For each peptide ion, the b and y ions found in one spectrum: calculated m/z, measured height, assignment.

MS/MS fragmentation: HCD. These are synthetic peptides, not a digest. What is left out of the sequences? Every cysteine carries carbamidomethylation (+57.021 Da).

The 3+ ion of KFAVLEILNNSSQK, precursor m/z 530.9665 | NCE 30
[
147.113	24 y1
275.171	4 y2
362.203	12 y3
395.706	2 y7^2
446.276	17 b4
449.235	22 y4
559.360	23 b5
563.278	20 y5
677.321	75 y6
688.403	100 b6
790.405	34 y7
801.487	78 b7
903.489	9 y8
]

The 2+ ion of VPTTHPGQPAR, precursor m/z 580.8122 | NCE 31
[
197.128	8 b2
298.176	4 b3
343.209	8 y3
381.704	9 y7^2
399.224	4 b4
432.228	9 y8^2
482.752	6 y9^2
528.289	6 y5
531.278	100 y10^2
536.283	11 b5
625.342	90 y6
762.401	14 y7
863.448	11 y8
964.496	20 y9
1061.549	6 y10
]

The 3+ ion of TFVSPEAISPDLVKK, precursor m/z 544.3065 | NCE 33
[
147.113	9 y1
249.123	60 b2
275.208	20 y2
348.192	7 b3
350.224	17 y6^2
374.276	7 y3
393.740	13 y7^2
435.224	7 b4
485.800	3 y9^2
487.360	11 y4
532.277	2 b5
550.322	4 y10^2
598.848	100 y11^2
602.387	7 y5
642.364	32 y12^2
661.319	6 b6
691.898	7 y13^2
699.440	48 y6
732.356	11 b7
786.472	69 y7
899.556	26 y8
970.593	29 y9
1099.636	11 y10
1196.688	8 y11
1283.721	2 y12
]

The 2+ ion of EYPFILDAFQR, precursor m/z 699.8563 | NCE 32
[
175.119	13 y1
293.113	12 b2
303.178	4 y2
390.166	3 b3
450.246	9 y3
505.277	1 y8^2
521.283	44 y4
537.234	2 b4
553.803	47 y9^2
635.335	2 y10^2
636.310	57 y5
650.318	1 b5
749.394	100 y6
862.478	83 y7
1009.547	42 y8
1106.599	54 y9
]

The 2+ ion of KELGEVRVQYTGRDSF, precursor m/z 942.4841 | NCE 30
[
253.118	5 y2
258.145	3 b2
371.229	6 b3
557.293	12 b5
581.268	5 y5
656.361	4 b6
664.341	55 y11^2
682.315	6 y6
757.373	9 y13^2
758.915	18 b13^2
812.462	8 b7
813.915	96 y14^2
816.429	100 b14^2
845.379	8 y7
859.945	13 b15^2
878.437	10 y15^2
911.531	6 b8
973.437	4 y8
1039.589	5 b9
1072.506	14 y9
1327.675	4 y11
]

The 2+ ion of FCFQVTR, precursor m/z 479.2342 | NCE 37
[
175.119	18 y1
276.167	12 y2
308.106	20 b2
375.235	16 y3
503.294	33 y4
650.362	100 y5
810.393	43 y6
]

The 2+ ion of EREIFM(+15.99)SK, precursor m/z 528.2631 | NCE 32
[
147.113	72 y1
234.145	99 y2
286.151	14 b2
338.177	7 b5^2
381.180	26 y3
411.694	8 b6^2
415.194	19 b3
463.742	60 y7^2
641.333	8 y5
675.346	100 b5
770.375	11 y6
822.381	44 b6
909.413	25 b7
]

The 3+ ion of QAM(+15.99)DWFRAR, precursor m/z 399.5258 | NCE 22
[
175.119	3 y1
200.103	2 b2
201.632	4 y3^2
246.156	2 y2
275.166	28 y4^2
368.206	85 y5^2
425.720	100 y6^2
499.237	50 y7^2
534.756	21 y8^2
]